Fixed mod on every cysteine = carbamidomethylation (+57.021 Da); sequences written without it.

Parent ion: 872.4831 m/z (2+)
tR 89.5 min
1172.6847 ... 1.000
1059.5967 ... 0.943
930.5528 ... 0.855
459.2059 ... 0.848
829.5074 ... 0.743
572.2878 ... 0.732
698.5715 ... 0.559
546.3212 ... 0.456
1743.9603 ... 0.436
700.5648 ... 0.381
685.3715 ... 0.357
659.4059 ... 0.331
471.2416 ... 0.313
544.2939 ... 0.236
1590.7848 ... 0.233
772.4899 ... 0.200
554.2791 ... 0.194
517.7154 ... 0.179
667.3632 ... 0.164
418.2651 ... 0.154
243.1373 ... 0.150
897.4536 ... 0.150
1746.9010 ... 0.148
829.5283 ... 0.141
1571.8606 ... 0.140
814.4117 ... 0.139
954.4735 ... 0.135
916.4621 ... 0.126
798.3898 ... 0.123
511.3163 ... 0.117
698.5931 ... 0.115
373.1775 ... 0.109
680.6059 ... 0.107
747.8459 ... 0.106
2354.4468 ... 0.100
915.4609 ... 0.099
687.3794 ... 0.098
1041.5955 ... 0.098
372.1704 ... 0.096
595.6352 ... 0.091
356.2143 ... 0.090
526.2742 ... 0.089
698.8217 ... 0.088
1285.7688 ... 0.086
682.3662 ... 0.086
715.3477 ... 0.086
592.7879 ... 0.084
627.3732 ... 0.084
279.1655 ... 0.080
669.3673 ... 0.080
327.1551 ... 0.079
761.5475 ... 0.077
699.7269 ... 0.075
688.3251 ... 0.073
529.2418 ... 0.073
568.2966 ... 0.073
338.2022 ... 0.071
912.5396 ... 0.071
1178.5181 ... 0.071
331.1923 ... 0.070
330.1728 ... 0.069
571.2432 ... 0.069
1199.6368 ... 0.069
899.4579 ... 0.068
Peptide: TVEELLETGLIQVATK (almost certain, 99%)
Modified residues: none
Elemental formula: C77H134N18O27
Error: -8.6 ppm
Explained intensity: 65%
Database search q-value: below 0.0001
Protein's organism: Bos taurus
Precursor neutral mass: 1742.952 Da
Matched peaks: 418.2651 is y4 | 546.3212 is y5 +Q | 659.4059 is y6 +I | 772.4899 is y7 +L | 829.5074 is y8 +G | 930.5528 is y9 +T | 1059.5967 is y10 +E | 1172.6847 is y11 +L | 1285.7688 is y12 +L | 459.2059 is b4 | 572.2878 is b5 +L | 685.3715 is b6 +L | 814.4117 is b7 +E | 915.4609 is b8 +T | 912.5396 is y9-H2O | 1041.5955 is y10-H2O | 554.2791 is b5-H2O | 667.3632 is b6-H2O | 897.4536 is b8-H2O | 954.4735 is b9-H2O | 544.2939 is a5 | 1743.9603 is precursor | 356.2143 is internal ELL | 471.2416 is internal VEEL

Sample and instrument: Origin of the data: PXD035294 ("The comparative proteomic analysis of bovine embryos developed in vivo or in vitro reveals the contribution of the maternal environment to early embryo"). The sample analysed here came from Bos taurus. Sample details: material: pool of 4 embryos; time: 4-6 cell stage. Digest: trypsin. Measured on timsTOF.